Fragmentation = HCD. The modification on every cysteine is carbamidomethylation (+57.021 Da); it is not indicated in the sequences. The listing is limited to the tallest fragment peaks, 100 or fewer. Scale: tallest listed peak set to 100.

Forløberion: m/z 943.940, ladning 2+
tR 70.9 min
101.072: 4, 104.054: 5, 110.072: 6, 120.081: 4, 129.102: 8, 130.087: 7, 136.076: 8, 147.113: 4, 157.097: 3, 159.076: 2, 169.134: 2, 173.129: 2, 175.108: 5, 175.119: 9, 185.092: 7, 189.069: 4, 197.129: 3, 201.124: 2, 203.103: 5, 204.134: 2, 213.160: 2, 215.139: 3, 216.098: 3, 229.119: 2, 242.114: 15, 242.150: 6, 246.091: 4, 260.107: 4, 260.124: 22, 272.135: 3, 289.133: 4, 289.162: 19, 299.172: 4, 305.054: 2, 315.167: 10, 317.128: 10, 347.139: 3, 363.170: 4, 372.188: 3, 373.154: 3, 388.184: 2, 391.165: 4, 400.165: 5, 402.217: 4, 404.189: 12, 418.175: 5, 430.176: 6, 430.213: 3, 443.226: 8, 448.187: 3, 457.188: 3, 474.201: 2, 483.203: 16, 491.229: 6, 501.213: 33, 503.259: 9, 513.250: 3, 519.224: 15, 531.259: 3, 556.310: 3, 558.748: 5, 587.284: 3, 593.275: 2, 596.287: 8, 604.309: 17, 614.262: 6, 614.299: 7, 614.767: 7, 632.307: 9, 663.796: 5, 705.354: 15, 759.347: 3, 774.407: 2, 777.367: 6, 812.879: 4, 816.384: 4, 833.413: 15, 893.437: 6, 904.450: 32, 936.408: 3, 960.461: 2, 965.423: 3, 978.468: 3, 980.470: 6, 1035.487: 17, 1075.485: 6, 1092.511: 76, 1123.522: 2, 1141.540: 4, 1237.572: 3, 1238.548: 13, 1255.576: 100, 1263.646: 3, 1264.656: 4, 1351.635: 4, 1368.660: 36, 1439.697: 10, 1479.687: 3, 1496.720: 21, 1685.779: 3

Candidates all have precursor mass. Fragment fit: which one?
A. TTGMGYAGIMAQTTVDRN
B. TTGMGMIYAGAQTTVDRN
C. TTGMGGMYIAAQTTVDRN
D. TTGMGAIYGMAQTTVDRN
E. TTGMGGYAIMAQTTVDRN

The answer is D.

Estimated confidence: 99%
Peak identities: [(1255.576, "y11"), (1092.511, "y10"), (1368.660, "y12"), (501.213, "b6-H2O"), (904.450, "y8"), (260.124, "b3"), (1496.720, "y14"), (289.162, "y2"), (604.309, "y5"), (1035.487, "y9"), (242.114, "b3-H2O"), (833.413, "y7"), (705.354, "y6"), (519.224, "b6"), (1238.548, "y11-NH3"), (404.189, "y3"), (317.128, "GMGA internal"), (1439.697, "y13"), (632.307, "b7"), (503.259, "y4"), (136.076, "imm(Y)"), (614.299, "b7-H2O"), (185.092, "b2-H2O"), (242.150, "GAI internal"), (430.176, "b5-H2O"), (1075.485, "y10-NH3"), (491.229, "a6"), (777.367, "b8-H2O"), (203.103, "b2"), (104.054, "imm(M)"), (175.108, "a2"), (246.091, "GMG internal"), (816.384, "y7-NH3"), (260.107, "MGA internal"), (391.165, "b4"), (101.072, "imm(Q)"), (363.170, "a4"), (189.069, "GM internal"), (1351.635, "y12-NH3"), (373.154, "b4-H2O"), (272.135, "y2-NH3"), (1479.687, "y14-NH3"), (965.423, "b10-H2O"), (1237.572, "y11-H2O"), (448.187, "b5"), (347.139, "TGMG internal"), (587.284, "y5-NH3"), (201.124, "TV internal"), (159.076, "TG internal"), (173.129, "TV-CO internal")]